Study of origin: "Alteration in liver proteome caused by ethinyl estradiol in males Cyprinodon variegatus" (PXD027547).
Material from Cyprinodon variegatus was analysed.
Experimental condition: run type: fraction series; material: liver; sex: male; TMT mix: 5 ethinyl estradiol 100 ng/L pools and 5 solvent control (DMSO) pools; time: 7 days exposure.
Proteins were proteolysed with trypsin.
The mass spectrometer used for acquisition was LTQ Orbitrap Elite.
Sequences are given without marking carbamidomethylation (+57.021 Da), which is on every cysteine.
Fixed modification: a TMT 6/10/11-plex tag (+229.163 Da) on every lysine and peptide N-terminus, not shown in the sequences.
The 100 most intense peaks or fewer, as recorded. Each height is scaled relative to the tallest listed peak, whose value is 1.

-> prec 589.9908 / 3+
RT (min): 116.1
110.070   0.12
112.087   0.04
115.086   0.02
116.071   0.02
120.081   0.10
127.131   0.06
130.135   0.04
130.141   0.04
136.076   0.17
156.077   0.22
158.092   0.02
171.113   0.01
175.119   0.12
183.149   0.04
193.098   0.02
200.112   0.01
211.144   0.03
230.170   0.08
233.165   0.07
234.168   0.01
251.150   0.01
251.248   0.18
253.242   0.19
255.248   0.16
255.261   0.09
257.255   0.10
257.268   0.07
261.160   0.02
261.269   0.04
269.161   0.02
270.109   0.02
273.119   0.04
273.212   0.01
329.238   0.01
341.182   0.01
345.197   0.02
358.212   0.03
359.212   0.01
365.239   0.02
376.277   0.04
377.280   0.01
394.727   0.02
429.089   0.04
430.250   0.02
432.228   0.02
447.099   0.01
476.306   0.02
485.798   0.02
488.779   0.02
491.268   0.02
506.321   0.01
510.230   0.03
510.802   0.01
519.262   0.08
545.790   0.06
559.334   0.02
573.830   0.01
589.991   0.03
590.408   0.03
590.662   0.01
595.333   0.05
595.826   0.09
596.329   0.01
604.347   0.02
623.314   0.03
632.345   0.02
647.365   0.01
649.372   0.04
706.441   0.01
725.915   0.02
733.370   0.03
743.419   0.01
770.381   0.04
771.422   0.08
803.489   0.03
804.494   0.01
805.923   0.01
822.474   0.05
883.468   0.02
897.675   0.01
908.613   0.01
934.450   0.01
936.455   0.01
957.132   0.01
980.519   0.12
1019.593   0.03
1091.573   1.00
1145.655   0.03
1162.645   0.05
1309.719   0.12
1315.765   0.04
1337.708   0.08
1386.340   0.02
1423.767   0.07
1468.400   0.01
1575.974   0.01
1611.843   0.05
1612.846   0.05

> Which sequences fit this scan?
DSSLRPIFLGYDR
ID confidence: 99%
Competing matches: none

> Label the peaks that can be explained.
175.119 (y1 +R) | 510.230 (y4 +GYD) | 623.314 (y5 +L) | 770.381 (y6 +F) | 883.468 (y7 +I) | 980.519 (y8 +P) | 1423.767 (y12) | 345.197 (b1 +D) | 432.228 (b2 +S) | 519.262 (b3 +S) | 632.345 (b4 +L) | 394.727 (b5++ +R) | 1145.655 (b8 +PIF) | 1315.765 (b10 +LG) | 158.092 (y1-NH3) | 273.119 (y2-NH3) | 771.422 (b5-NH3) | 649.372 (b10-H2O++) | 491.268 (a3) | 604.347 (a4) | 589.991 (parent+++) | 358.212 (int(PIF)) | 112.087 (immonium R-NH3) | 120.081 (immonium F) | 136.076 (immonium Y) | 230.170 (whole tag) | 127.131 (reporter ion) | 130.135 (reporter ion) | 130.141 (reporter ion) | 359.212 (int(PIF) isotope)